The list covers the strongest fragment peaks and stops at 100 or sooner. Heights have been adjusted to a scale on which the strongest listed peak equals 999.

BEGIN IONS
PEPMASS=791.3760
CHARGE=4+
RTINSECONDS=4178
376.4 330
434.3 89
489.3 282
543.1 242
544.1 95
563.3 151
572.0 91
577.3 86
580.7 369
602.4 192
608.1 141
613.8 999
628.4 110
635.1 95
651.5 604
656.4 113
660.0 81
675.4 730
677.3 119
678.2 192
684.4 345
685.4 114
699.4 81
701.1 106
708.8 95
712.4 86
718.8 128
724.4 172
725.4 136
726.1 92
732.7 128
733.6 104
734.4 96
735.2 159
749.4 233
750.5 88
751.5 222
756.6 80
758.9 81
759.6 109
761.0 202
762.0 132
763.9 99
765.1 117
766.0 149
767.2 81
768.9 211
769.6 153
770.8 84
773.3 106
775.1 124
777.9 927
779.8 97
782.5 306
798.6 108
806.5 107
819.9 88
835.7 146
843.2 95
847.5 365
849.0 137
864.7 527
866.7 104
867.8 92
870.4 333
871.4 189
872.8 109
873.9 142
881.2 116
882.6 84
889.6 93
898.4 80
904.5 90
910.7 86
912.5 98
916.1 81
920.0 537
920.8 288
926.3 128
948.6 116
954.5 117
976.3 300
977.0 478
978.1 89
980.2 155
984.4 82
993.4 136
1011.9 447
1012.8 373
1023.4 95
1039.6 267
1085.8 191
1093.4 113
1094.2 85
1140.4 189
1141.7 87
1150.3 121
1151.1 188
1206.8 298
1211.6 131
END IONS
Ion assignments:
434.3	y3
563.3	y4
678.2	y5
864.7	y6
993.4	y7
1140.4	y8
1211.6	y9
898.4	y14++
954.5	y15++
806.5	b12++
870.4	b13++
920.0	b14++
977.0	b15++
1011.9	b16++
1085.8	b17++
1150.3	b18++
Proposed sequence: [+229.1629]-LHAC[+57.0215]TEEGQLENQVIAFEWDEMQR - near certain, 99%
Mods: a TMT 6/10/11-plex tag on the N-terminus and carbamidomethylation on C4
Calculated mass: 3161.4749 Da
Precursor error: -0.0 ppm
Matched intensity: 20%
Bonds covered: 12 of 23
From protein: Sorting nexin-27 (SNX27, Q96L92)
Protein positions: 453-476
Species: Homo sapiens
Residues whose order the peaks leave open: L1-Q9, E11-N12, M22-R24

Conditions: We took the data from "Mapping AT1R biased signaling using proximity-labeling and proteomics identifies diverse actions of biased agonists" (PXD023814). The sample under study is from Homo sapiens. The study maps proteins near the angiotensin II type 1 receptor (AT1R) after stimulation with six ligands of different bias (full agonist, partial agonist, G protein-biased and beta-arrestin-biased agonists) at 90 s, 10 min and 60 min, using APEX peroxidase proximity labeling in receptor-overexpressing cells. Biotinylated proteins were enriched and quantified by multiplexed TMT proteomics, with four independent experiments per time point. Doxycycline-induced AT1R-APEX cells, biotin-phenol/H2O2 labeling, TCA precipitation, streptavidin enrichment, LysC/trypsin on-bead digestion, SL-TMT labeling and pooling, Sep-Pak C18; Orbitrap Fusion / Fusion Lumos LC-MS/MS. Proteolytic enzyme: trypsin. Fragmentation was done with CID. MS2 resolution: low (0.5 m/z tolerance).